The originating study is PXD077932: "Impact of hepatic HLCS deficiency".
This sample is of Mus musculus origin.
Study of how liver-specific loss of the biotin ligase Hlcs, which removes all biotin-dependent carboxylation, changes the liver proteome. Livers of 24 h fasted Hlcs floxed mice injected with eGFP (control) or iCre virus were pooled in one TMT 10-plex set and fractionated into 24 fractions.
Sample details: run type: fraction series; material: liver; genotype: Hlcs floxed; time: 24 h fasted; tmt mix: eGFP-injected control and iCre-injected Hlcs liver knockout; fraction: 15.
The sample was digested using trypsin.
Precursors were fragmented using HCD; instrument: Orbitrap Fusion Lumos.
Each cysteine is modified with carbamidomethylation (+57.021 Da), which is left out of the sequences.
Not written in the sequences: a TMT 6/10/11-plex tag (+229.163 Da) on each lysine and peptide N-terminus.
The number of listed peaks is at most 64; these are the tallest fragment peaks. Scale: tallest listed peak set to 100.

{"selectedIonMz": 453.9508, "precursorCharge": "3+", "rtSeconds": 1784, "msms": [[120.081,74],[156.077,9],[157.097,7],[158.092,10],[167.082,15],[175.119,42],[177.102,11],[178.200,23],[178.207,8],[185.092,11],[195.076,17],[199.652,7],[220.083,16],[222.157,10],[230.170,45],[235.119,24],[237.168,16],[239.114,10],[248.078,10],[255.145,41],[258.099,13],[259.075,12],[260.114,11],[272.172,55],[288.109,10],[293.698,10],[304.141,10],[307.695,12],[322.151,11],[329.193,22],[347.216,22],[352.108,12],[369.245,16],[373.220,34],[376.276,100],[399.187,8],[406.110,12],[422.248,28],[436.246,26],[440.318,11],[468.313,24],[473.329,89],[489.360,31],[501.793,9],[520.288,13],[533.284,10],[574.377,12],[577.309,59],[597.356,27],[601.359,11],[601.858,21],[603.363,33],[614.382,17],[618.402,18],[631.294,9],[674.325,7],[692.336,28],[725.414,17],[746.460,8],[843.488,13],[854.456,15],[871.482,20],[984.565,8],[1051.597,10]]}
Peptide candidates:
- RVEQEIK, very likely
Chemical formula: C54[13C]8H108N14[15N]2O17 | Calculated mass: 1358.8287 Da | Taxon: Mus musculus | Observed mass: 1358.831 Da
Marked peaks: 230.170 is whole tag, 307.695 is b3(2+), 376.276 is y1, 436.246 is b5(2+), 468.313 is b2-17, 489.360 is y2, 597.356 is b3-17, 614.382 is b3, 618.402 is y3, 725.414 is b4-17, 746.460 is y4, 843.488 is a5, 854.456 is b5-17, 871.482 is b5, 984.565 is b6